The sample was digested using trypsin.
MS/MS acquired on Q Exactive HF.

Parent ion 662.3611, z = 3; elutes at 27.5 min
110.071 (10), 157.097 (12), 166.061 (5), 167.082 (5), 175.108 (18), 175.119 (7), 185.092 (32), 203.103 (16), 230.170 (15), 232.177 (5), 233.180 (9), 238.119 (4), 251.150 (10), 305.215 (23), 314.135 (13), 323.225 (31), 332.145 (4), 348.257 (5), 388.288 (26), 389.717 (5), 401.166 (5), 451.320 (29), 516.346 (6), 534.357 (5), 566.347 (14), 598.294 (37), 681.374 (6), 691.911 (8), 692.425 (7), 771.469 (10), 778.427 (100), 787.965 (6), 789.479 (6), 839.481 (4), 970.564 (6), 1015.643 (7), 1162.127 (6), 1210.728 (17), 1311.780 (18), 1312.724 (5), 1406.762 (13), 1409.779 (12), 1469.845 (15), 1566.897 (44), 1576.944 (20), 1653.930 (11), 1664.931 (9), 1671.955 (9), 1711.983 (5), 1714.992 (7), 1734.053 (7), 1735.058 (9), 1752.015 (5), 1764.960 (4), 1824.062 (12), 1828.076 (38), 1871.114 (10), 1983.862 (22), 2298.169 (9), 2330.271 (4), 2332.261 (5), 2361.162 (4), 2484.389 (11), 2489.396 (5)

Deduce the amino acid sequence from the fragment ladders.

The precursor at m/z 662.3611 with charge 3+ has a neutral mass of 1984.061 Da.

y ladder as read from the C-terminus, with water plus a proton (19.018) as the base:
y1 451.320: +432.302 = K(+304.21)
y2 566.347: +115.027 = D
y3 681.374: +115.027 = D
y4 778.427: +97.053 = P
y5 1210.728: +432.301 = K(+304.21)
y6 1311.780: +101.052 = T
y8 1469.845: +158.065 = possibly A + S, or G + T
y9 1566.897: +97.052 = P
y10 1653.930: +87.033 = S
MH+ minus the last y ion: 331.14 = an unread stretch

b series, N-terminal end first, starting from the mass of a proton (1.007):
b2 203.103: +202.096 = possibly A + M, or T + T
b3 332.145: +129.042 = E

Reading, N- to C-terminus: [202.096 Da]ESP[158.065 Da]TK[+304.2071]PDDK[+304.2071] (unresolved stretches are given as masses).

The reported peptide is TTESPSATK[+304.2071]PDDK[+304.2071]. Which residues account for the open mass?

Gap 202.096 -> TT (202.095)
Gap 158.065 -> SA (158.069)
Peptide mass: 1984.061 Da (calculated).

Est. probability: 99%
Peak identities: 175.108 a2, 185.092 b2-H2O, 203.103 b2, 305.215 intact tag, 314.135 b3-H2O, 332.145 b3, 389.717 y4++, 401.166 b4-H2O, 451.320 y1, 516.346 int(TK[+304.2071]-H2O), 534.357 int(TK[+304.2071]), 566.347 y2, 681.374 y3, 691.911 y7++, 692.425 int(SATK[+304.2071]), 778.427 y4, 789.479 int(PSATK[+304.2071]), 1210.728 y5, 1311.780 y6, 1469.845 y8, 1566.897 y9, 1653.930 y10, 1764.960 y11-H2O